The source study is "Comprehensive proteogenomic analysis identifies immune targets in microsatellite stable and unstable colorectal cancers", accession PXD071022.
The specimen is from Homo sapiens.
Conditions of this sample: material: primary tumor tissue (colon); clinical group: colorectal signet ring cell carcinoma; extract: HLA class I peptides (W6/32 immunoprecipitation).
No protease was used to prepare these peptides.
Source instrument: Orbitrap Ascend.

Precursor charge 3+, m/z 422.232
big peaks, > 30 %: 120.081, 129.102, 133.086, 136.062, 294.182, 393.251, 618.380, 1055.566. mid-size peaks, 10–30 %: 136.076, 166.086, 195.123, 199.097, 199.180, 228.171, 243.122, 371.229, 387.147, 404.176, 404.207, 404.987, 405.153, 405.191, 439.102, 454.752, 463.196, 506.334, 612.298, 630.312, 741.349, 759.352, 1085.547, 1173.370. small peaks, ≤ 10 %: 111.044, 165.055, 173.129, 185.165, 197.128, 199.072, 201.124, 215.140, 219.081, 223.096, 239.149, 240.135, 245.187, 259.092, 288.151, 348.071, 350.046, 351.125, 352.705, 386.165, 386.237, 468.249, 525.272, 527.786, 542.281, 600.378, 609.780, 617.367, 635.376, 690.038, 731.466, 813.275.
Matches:
- KEIDGSEIVKF, 99%
Molecular formula: C57H93N13O19
Share of listed intensity explained: 28%
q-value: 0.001
Organism: Homo sapiens
Precursor neutral mass: 1263.674 Da
Order not fixed by the main ion series: K1-I3, D4-S6
Ions assigned:
y1	166.086
y2	294.182
y3	393.251
y3^2	197.128
y4	506.334
y5	635.376
b3	371.229
b6	630.312
b7	759.352
y5-18	617.367
y6-18^2	352.705
b2-18	240.135
b4-18	468.249
b5-18	525.272
b6-18	612.298
b7-18	741.349
F immonium	120.081